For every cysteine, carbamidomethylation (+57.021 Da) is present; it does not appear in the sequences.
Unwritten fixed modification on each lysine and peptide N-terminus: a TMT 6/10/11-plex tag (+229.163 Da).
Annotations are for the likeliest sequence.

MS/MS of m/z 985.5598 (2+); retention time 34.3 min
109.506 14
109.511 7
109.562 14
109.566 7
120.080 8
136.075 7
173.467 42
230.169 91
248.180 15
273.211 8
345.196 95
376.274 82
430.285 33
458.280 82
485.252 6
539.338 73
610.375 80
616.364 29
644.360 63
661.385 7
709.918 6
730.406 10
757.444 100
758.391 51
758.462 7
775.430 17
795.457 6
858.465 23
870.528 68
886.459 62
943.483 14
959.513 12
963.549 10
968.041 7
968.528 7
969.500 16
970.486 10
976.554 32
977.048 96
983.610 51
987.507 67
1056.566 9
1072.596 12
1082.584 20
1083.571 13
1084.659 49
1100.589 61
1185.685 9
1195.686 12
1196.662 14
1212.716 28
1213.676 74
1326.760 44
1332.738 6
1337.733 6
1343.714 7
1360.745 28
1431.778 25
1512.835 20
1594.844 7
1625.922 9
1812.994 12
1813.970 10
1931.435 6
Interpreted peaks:
376.274,y_1
539.338,y_2
610.375,y_3
757.444,y_4
870.528,y_5
983.610,y_6
1084.659,y_7
1212.716,y_8
1326.760,y_9
1512.835,y_10
1625.922,y_11
345.196,b_1
458.280,b_2
644.360,b_3
886.459,b_5
987.507,b_6
1100.589,b_7
1213.676,b_8
1360.745,b_9
1431.778,b_10
1594.844,b_11
969.500,b_6-H2O
970.486,b_6-NH3
1082.584,b_7-H2O
1083.571,b_7-NH3
1343.714,b_9-NH3
430.285,a_2
616.364,a_3
858.465,a_5
959.513,a_6
1072.596,a_7
1185.685,a_8
976.554,precursor-H2O^2
977.048,precursor-NH3^2
120.080,imm(F)
136.075,imm(Y)
230.169,whole tag
Candidate: DLWNQTLLFAYK
Certainty: very high, 99%
Modifications: only the fixed ones | Chemical formula: C89[13C]8H146N18[15N]2O23 | Calculated mass: 1969.1079 Da | Precursor mass error: -1.4 ppm | Matched intensity: 83% | Backbone bonds with an ion: 11 of 11 | Precursor neutral mass: 1969.105 Da | Residues the ladder does not order: none

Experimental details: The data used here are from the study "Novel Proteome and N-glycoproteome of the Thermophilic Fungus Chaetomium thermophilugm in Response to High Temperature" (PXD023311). The biological material was derived from Thermochaetoides thermophila. Experimental condition: strain: CGMCC 3.17990; material: mycelium; medium: CCM medium; time: 3 days growth; temperature: 30, 50 and 55 °C mixed in one TMT set; fraction: 6. Digested with trypsin. Instrument = Q Exactive Plus; fragmentation = HCD.